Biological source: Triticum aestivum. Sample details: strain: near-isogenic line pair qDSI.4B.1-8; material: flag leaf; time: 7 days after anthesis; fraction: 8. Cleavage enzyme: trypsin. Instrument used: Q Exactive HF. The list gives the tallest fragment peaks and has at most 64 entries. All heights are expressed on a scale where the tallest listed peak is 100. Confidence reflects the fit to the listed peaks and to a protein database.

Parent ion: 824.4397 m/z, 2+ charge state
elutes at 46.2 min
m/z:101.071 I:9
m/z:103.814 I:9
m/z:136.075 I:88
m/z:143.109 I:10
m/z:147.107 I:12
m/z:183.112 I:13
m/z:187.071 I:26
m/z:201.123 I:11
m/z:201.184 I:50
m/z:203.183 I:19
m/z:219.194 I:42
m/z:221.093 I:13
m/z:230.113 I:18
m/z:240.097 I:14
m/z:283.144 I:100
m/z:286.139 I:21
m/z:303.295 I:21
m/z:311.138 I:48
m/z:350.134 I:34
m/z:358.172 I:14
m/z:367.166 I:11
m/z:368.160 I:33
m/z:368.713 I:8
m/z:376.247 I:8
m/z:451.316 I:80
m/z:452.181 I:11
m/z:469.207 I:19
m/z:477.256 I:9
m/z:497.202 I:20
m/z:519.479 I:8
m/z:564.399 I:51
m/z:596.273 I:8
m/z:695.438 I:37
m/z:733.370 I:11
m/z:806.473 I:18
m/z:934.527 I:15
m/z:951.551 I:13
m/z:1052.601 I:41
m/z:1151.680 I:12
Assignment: FYGEVTQQMLK(+304.21)
Match confidence: 99%
Modifications: an iTRAQ 8-plex tag on K11
Chemical formula: C68[13C]7H118N17[15N]O21S
Precursor error: +0.2 ppm
Explained intensity: 75%
Bonds covered: 8 of 10
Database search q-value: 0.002
Stretches of unproven order: F1-Y2
Assigned peaks:
283.144  a_2
136.075  imm(Y)
451.316  y_1
564.399  y_2
311.138  b_2
1052.601  y_6
695.438  y_3
350.134  int(YGE)
368.160  b_3
187.071  int(GE)
286.139  int(GEV)
497.202  b_4
469.207  a_4
806.473  y_4-NH3
230.113  int(TQ)
934.527  y_5-NH3
358.172  int(TQQ)
221.093  int(YG)
951.551  y_5
183.112  int(VT-H2O)
1151.680  y_7
201.123  int(VT)
101.071  imm(Q)
596.273  b_5